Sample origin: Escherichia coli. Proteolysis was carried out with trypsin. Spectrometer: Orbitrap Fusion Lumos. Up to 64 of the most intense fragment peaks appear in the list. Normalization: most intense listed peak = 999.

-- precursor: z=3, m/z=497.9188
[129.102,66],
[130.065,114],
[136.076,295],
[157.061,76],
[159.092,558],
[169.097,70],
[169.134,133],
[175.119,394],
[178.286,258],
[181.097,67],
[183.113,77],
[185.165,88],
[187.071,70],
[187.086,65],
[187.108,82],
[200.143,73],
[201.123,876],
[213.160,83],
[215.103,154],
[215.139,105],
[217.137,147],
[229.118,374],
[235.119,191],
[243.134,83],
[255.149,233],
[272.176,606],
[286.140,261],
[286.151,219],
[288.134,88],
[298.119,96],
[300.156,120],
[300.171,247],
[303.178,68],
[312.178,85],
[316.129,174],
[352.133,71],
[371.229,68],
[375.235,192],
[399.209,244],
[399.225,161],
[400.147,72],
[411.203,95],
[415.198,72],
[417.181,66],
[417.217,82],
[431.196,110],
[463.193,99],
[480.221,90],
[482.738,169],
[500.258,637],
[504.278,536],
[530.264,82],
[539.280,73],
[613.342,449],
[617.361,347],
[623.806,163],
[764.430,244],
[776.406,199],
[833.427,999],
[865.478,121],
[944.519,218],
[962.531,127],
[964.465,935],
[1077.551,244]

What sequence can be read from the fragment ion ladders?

The neutral mass of the precursor (m/z 497.9188, 3+) is 1490.735 Da.

With water plus a proton (19.018) as the starting point, the y ladder from the C-terminus reads:
y1 175.119: +156.101 = R
y2 312.178: +137.059 = H
y3 399.209: +87.031 = S
y4 500.258: +101.049 = T
y5 613.342: +113.084 = L/I
y6 776.406: +163.064 = Y
y7 833.427: +57.021 = G
y8 964.465: +131.038 = M
y9 1077.551: +113.086 = L/I
Between the last y ion and the whole peptide (MH+): 414.19 = an unresolved gap

b ions, from the N-terminus, starting at a proton (1.007):
b2 229.118: +228.111 = tentatively D + L/I, or E + V, or M + P, order unknown
b3 415.198: +186.080 = W

What the steps support is (228.111 Da)WLMGYLTSHR; they leave the rest open. Each L may be isoleucine.

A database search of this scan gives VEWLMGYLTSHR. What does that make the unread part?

VE weighs 228.111, for the gap of 228.111.
Total: 1490.734 Da calculated, 1490.735 Da from the precursor.

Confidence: 0.99
Peaks accounted for: 175.119 y1, 312.178 y2, 399.209 y3, 500.258 y4, 613.342 y5, 776.406 y6, 833.427 y7, 417.217 y7++, 964.465 y8, 482.738 y8++, 1077.551 y9, 539.280 y9++, 229.118 b2, 415.198 b3, 623.806 y10-NH3++, 201.123 a2, 215.139 internal LT, 272.176 internal WL-CO, 288.134 internal EW-CO, 298.119 internal EW-H2O, 300.171 internal WL, 316.129 internal EW, 352.133 internal MGY, 136.076 imm Y, 159.092 imm W